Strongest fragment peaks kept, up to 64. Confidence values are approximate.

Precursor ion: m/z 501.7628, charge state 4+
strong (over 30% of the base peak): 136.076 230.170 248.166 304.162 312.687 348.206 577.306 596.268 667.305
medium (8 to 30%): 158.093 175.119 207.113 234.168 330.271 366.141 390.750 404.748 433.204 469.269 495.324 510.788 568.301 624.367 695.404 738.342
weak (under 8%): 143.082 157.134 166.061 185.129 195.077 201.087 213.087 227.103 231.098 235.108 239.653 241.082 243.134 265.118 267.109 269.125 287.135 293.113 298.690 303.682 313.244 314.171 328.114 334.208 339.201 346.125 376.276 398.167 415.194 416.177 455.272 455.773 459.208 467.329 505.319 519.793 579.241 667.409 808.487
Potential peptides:
1. K(+229.16)HEAIETDIAAYEER: 0.65
2. (+229.16)-KHEAIETDIAAYEER: 0.35
Protein: Spectrin beta chain, non-erythrocytic 1 (Sptbn1, Q62261); Location: 463-477; Taxon: Mus musculus; Measured neutral mass: 2003.022 Da
Peak annotations (first sequence): Imm-Y (136.076), internal-AA (143.082), internal-AI-CO (157.134), y1-NH3 (158.093), y1 (175.119), internal-AI (185.129), internal-EA (201.087), internal-AY-CO (207.113), internal-ET-H2O (213.087), cleaved tag (230.170), internal-ET (231.098), internal-AY (235.108), b2-NH3²⁺ (239.653), internal-IE (243.134), b2²⁺ (248.166), internal-YE-CO (265.118), internal-HE (267.109), y2-NH3 (287.135), internal-YE (293.113), b3-H2O²⁺ (303.682), y2 (304.162), b3²⁺ (312.687), internal-EAI (314.171), internal-ETD-H2O (328.114), a1 (330.271), b4-H2O²⁺ (339.201), internal-ETD (346.125), b4²⁺ (348.206), b5²⁺ (404.748), y3-H2O (415.194), y3-NH3 (416.177), y3 (433.204), internal-IETD (459.208), a2 (467.329), b6²⁺ (469.269), b2 (495.324), b7-H2O²⁺ (510.788), b7²⁺ (519.793), b8-H2O²⁺ (568.301), b8²⁺ (577.306), y4-NH3 (579.241), y4 (596.268), b3 (624.367), y5 (667.305), a4 (667.409), b4 (695.404), y6 (738.342), b5 (808.487)

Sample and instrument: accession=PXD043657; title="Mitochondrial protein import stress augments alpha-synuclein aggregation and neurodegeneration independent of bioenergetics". Sample organism: Mus musculus. Conditions of this sample: material: spinal cord, Triton X-100 insoluble fraction; extract: 0.5% Triton X-100 insoluble fraction. For digestion, trypsin was used. Measurements were performed with Orbitrap Fusion Lumos as the instrument.